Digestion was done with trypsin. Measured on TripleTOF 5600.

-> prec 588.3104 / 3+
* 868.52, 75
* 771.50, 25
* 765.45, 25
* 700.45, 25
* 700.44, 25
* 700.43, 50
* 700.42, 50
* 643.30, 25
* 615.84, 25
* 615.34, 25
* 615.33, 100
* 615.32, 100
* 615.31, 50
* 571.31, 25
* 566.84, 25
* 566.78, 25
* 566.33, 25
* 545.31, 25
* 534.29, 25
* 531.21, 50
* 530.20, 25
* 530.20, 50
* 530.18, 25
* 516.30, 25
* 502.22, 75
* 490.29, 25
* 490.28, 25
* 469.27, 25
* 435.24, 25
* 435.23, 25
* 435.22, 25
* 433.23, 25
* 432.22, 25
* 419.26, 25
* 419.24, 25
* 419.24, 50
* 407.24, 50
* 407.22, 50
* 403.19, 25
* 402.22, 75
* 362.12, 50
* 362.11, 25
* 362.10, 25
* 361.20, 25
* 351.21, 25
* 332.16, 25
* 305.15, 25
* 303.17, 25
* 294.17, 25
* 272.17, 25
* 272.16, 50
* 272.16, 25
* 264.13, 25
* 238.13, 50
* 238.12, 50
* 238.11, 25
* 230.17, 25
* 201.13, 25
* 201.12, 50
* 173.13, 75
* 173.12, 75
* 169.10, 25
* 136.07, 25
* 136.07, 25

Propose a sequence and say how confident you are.
SLAYVPPS(ph)PALPAPFR
Estimated probability: 0.99

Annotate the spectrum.
173.13 → a2
201.12 → b2
272.16 → b3
294.17 → y5 2+
402.22 → y3-NH3
419.24 → y3
435.22 → b4
469.27 → y9-H3PO4 2+
490.28 → y4
530.20 → internal-PPS(ph)PA
534.29 → b5
566.33 → y11-H3PO4 2+
566.78 → y10 2+
615.31 → y11 2+
700.42 → y6
868.52 → y8

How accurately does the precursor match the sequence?
Calculation gives m/z 588.3024, hence an error of +13.5 ppm.

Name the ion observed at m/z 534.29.
The signal at m/z 534.29 corresponds to b5, namely the first 5 residues (SLAYV), charge 1+.

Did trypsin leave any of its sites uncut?
The peptide contains none.